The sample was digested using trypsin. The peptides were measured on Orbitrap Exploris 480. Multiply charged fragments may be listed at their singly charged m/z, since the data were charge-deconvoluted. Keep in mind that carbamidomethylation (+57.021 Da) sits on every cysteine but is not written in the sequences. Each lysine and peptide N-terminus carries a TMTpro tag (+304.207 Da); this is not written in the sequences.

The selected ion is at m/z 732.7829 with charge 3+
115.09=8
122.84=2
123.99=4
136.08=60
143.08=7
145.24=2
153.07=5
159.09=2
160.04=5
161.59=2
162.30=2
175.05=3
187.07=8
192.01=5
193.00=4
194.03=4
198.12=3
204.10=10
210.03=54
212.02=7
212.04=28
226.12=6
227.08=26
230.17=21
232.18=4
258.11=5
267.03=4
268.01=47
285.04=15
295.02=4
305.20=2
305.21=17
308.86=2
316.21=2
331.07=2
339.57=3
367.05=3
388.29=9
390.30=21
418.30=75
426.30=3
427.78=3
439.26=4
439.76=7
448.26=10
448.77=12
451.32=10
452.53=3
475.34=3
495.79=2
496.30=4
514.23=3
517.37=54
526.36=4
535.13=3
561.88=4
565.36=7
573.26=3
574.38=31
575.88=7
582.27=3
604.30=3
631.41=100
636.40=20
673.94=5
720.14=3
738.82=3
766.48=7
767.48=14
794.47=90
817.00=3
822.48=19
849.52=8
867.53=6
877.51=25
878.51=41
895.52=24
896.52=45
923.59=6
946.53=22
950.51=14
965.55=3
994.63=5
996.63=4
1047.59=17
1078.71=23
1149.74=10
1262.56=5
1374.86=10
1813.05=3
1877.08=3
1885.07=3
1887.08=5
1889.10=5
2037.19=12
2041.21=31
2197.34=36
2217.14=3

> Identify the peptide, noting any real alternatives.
{"LKVEAPQWANK": "probable"}

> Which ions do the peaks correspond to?
159.09 -> imm. W, 305.21 -> whole tag, 390.30 -> a1+, 418.30 -> b1+, 451.32 -> y1+, 475.34 -> b3++, 565.36 -> y2+, 636.40 -> y3+, 822.48 -> y4+, 1047.59 -> y6+, 1078.71 -> b4+, 1149.74 -> b5+, 1374.86 -> b7+

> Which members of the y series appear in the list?
y1, y2, y3, y4 and y6.

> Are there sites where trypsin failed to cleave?
1 found, after K2.

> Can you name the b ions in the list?
b1, b3, b4, b5 and b7.